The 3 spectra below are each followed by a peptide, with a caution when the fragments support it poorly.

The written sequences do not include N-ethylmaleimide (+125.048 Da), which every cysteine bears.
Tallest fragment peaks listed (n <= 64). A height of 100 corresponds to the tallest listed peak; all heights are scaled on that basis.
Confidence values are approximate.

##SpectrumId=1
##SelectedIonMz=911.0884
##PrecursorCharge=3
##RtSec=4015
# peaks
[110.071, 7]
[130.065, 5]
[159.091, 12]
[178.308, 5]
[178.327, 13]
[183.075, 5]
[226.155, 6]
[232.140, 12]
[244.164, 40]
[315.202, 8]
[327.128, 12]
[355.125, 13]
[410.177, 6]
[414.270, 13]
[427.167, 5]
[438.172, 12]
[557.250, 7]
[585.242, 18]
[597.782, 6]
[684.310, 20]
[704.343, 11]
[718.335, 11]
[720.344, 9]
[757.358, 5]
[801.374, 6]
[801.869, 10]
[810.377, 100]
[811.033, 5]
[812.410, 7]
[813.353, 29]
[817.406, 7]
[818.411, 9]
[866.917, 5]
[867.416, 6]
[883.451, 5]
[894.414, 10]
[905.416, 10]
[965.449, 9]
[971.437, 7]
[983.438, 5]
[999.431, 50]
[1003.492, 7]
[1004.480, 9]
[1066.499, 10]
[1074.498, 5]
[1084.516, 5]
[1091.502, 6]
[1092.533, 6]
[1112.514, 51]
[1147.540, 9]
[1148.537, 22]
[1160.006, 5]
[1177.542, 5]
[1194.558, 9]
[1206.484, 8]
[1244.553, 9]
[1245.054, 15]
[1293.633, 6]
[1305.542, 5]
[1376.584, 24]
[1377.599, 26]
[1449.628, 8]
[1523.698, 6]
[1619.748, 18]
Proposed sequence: NADHFVEWIPN[Deamidated]NVQTAHCDVAPK - likely; NADHFVEWIPNN[Deamidated]VQTAHCDVAPK - long shot
These differ only in where the modification sits.
What each peak is, assuming the first:
110.071: immonium H
159.091: immonium W
226.155: y2-H2O
244.164: y2
315.202: y3
327.128: internal PN[Deamidated]N
410.177: a4
414.270: y4
438.172: b4
557.250: a5
585.242: b5
597.782: y10++
684.310: b6
704.343: y12++
757.358: y6
801.374: y14-H2O++
801.869: y14-NH3++
810.377: y14++
813.353: b7
866.917: y15++
867.416: y15++ M+1
894.414: y7
905.416: precursor-NH3+++
965.449: y8
971.437: a8
999.431: b8
1066.499: y9
1084.516: a9
1112.514: b9
1147.540: y19++
1194.558: y10
1244.553: b21++
1245.054: b21++ M+1
1293.633: y11
1619.748: y14

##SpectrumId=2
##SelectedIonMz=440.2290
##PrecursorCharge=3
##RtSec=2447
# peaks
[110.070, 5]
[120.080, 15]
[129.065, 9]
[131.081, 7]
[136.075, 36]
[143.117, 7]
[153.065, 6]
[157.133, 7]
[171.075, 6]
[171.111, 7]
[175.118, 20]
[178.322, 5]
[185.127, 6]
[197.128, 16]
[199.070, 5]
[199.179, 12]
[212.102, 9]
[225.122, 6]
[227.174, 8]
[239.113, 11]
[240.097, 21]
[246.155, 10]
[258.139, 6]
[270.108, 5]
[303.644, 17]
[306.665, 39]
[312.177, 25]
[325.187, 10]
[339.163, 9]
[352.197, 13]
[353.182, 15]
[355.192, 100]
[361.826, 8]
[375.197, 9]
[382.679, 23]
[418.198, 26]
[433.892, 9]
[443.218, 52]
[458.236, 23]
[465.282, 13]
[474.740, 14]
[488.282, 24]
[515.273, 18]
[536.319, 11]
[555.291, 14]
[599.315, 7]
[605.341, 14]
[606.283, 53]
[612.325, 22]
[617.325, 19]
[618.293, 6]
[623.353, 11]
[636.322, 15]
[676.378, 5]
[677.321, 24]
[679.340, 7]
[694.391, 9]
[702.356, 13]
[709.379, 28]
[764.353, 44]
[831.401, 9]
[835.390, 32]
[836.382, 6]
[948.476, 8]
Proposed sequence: ARTEPFELEAR - near certain
Mods: none
Precursor error: -1.9 ppm
Residues the ladder does not order: A1-E4
What each peak is:
120.080: immonium F
175.118: y1
246.155: y2
375.197: y3
458.236: b4
488.282: y4
555.291: b5
599.315: y5-H2O
617.325: y5
702.356: b6
831.401: b7
Probable co-eluting peptide: QQILASAYMHR, charge 3, m/z 439.90; its peaks: y2 312.177, y3 443.218, y4 606.283, y5 677.321, y6 764.353, y7 835.390, y8 948.476

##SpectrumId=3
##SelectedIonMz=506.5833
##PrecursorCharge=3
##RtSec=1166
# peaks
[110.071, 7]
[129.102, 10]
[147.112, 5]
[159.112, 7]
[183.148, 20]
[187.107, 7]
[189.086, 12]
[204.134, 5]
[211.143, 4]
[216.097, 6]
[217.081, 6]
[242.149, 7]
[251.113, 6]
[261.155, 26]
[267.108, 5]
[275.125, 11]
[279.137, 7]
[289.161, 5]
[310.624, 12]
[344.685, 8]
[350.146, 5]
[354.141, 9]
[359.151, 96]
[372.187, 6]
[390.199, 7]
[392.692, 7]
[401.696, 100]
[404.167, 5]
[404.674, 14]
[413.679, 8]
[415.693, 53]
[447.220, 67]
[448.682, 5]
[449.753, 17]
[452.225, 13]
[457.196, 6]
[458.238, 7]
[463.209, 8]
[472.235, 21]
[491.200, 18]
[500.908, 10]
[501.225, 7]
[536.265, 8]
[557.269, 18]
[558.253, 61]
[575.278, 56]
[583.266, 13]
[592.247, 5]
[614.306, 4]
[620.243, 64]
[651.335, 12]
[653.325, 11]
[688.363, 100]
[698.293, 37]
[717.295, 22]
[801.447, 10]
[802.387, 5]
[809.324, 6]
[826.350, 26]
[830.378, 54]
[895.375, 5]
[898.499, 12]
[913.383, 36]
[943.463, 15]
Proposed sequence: SEHHEPIIQGEGGK - toss-up; SEHHEPILQGEGGK - toss-up
I/L variants: identical fragment masses.
What each peak is, assuming the first:
110.071: immonium H
129.102: y1-H2O
147.112: y1
183.148: internal PI-CO
187.107: y2-NH3
189.086: a2
204.134: y2
211.143: internal PI
217.081: b2
242.149: internal IQ
261.155: y3
267.108: internal EH
275.125: internal HH
279.137: y6-H2O++
310.624: b5++
344.685: y7++
350.146: b6-H2O++
354.141: b3
359.151: b6++
372.187: y4-H2O
390.199: y4
404.167: internal EHH
415.693: b7++
447.220: y5
449.753: y9++
472.235: b8++
491.200: b4
500.908: precursor-NH3+++
536.265: b9++
557.269: y6-H2O
558.253: y6-NH3
575.278: y6
592.247: a5
620.243: b5
651.335: y12++
688.363: y7
717.295: b6
801.447: y8
802.387: a7
830.378: b7
898.499: y9
943.463: b8

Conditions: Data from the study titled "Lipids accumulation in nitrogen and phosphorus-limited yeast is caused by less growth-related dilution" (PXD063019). Organisms in this study: Yarrowia lipolytica and Rhodotorula toruloides. Protein cleavage by trypsin. The spectra were recorded with HCD fragmentation.